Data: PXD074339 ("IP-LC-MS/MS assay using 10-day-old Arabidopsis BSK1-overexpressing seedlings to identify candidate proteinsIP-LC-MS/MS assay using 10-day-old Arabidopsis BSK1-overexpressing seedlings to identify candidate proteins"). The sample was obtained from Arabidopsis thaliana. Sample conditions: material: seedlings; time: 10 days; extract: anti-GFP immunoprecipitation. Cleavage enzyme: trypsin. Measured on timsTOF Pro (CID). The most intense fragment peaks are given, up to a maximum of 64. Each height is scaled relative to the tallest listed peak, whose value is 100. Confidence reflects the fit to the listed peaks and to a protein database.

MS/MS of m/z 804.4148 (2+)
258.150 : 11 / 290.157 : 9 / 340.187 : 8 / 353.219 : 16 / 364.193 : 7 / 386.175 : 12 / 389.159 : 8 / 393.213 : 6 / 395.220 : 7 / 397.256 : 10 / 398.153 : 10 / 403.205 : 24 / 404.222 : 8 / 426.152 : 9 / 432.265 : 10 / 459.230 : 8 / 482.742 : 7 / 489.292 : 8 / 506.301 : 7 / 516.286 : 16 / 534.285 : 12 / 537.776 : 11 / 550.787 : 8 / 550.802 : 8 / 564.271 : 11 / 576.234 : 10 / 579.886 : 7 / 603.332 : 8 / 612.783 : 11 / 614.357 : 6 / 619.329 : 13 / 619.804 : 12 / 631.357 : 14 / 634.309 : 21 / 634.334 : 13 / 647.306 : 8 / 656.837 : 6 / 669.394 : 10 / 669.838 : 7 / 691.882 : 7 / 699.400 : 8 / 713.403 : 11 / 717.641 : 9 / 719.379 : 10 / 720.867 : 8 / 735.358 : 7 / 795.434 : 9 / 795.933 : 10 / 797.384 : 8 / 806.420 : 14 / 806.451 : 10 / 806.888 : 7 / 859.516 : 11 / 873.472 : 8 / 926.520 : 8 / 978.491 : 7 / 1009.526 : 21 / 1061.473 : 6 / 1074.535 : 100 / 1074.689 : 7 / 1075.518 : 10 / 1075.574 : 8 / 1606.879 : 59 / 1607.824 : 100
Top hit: LGISYPELTEMQAR, 90%
Calculated mass: 1606.8025 Da; Cleavages seen: 4 of 13; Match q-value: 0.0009; Residues the ladder does not order: L1-Y5, E7-L8, E10-R14
Identified fragments:
258.150: internal-GIS
364.193: internal-ISY
516.286: b(5)-H2O
537.776: y(9)++
631.357: b(6)
634.309: y(5)
735.358: y(6)
1074.535: y(9)